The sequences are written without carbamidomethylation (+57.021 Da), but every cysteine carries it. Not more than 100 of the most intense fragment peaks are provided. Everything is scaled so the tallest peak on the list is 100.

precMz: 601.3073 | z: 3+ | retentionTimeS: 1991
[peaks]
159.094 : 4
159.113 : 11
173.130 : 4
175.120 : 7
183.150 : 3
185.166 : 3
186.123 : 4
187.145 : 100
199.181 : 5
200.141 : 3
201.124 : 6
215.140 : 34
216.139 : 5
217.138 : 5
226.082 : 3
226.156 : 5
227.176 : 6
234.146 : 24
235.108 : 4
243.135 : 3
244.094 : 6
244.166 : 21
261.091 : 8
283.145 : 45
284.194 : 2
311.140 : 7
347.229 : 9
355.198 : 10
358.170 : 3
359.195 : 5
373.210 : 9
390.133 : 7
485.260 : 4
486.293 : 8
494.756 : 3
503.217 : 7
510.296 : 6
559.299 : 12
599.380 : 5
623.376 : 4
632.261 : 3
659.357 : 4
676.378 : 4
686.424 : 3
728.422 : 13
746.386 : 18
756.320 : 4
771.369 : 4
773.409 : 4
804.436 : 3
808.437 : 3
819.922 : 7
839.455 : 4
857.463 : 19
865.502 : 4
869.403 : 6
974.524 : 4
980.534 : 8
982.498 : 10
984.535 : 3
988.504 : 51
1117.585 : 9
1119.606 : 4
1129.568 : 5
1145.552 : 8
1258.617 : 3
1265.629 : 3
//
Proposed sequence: YFSSSLHDEILYLSK (near certain)
Calculated monoisotopic mass: 1800.8934 Da | Precursor mass error: +3.7 ppm | Bond coverage: 10 of 14 | Measured neutral mass: 1800.900 Da | Residues the ladder does not order: S5-L6, E9-I10, S14-K15
Annotation:
234.15 y2
283.15 a2
311.14 b2
347.23 y3
510.30 y4
559.30 y9++
623.38 y5
659.36 y11++
746.39 y13++
819.92 y14++
865.50 y7
980.53 y8
1117.59 y9

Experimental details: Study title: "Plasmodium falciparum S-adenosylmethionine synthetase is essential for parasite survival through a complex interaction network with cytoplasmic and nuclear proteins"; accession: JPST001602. Experimental condition: organism: Plasmodium falciparum; strain: NF54; extract: streptavidin pull-down of biotinylated proteins; method: nanoLC-MS/MS Orbitrap Exploris 480 DDA positive mode. The peptides result from digestion with trypsin. Fragmentation was carried out by HCD.